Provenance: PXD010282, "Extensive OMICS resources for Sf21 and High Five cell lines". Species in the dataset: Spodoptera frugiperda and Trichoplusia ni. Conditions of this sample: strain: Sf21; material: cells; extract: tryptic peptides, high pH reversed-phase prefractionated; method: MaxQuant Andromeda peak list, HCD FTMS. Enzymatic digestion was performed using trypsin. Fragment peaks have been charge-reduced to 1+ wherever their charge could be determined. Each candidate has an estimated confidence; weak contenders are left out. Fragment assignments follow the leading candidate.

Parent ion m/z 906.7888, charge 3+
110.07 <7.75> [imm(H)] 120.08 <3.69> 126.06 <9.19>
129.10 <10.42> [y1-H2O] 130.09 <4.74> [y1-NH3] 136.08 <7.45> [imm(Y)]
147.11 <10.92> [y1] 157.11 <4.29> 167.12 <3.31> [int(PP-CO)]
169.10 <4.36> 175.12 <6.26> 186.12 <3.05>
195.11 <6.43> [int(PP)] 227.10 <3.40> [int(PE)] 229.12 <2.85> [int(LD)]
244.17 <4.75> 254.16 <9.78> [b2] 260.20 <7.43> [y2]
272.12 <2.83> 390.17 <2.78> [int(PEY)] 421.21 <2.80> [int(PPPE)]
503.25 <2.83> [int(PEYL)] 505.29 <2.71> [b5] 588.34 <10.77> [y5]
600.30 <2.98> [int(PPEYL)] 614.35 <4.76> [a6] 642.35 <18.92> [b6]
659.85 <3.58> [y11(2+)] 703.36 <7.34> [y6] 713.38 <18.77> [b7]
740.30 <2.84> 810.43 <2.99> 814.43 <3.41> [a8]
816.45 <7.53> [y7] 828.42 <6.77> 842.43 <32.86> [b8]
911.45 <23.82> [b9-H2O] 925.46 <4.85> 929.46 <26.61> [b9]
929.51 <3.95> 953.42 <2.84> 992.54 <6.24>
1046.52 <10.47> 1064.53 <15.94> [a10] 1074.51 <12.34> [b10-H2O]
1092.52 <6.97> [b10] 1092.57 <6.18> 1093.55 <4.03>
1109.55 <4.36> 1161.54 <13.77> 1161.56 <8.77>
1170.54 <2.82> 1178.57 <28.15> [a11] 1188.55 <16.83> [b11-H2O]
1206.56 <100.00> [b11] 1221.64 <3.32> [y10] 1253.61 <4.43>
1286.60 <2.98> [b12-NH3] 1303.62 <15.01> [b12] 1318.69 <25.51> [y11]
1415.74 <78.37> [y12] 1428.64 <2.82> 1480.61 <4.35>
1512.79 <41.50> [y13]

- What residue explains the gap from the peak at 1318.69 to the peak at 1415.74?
  The gap is 97.05, which matches proline (P), residue mass 97.05.

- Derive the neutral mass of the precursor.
  Computed: 2717.345 Da. Method: (m/z − 1.00728) × 3.

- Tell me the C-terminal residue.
  Lysine, written K.

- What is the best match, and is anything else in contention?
  RPPPGHAESYNPPPEYLLDAQELK
Conf.: 99%
Close rivals: none close

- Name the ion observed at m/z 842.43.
  m/z 842.43: b8, the first 8 residues (RPPPGHAE), charge 1+.

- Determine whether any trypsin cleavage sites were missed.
  None were missed.

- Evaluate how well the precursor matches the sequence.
  Calculated m/z 906.7889 implies an error of -0.1 ppm.